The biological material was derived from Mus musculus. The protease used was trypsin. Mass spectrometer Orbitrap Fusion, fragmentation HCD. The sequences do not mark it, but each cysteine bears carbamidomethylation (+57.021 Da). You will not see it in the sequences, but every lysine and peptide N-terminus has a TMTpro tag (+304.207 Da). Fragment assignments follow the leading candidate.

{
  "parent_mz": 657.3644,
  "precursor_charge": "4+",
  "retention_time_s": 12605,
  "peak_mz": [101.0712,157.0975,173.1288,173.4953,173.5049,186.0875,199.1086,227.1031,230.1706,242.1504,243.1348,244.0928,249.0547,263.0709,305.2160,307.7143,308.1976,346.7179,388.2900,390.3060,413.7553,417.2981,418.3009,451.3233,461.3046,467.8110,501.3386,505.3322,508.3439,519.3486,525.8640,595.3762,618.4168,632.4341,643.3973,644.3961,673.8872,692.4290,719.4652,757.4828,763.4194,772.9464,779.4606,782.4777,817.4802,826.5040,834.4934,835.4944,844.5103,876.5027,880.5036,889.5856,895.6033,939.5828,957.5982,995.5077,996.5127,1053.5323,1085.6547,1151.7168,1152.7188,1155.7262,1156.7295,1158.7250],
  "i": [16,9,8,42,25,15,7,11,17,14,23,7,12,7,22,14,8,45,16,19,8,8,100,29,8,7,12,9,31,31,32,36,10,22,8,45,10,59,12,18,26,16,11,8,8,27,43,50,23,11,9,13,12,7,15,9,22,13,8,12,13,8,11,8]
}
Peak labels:
- 101.0712: Imm-Q
- 305.2160: whole tag
- 346.7179: y4 2+
- 390.3060: a1
- 418.3009: b1
- 451.3233: y1
- 508.3439: y2
- 595.3762: y3
- 644.3961: b3
- 692.4290: y4
- 757.4828: b4
- 779.4606: y5
- 826.5040: b5-H2O
- 844.5103: b5
- 880.5036: y6
- 939.5828: b6-H2O
- 957.5982: b6
- 1085.6547: b7
Plausible peptides:
#1 IPEISIQDM[Oxidation]TAQVTSPSGK | 99%
Chemical formula: C101[13C]14H194N24[15N]4O38S | Precursor mass error: +4.0 ppm | Matched intensity: 43% | Bonds covered: 12 of 18 | Species: Mus musculus | Measured neutral mass: 2625.428 Da | Order taken from the database: P2-E3, D8-V13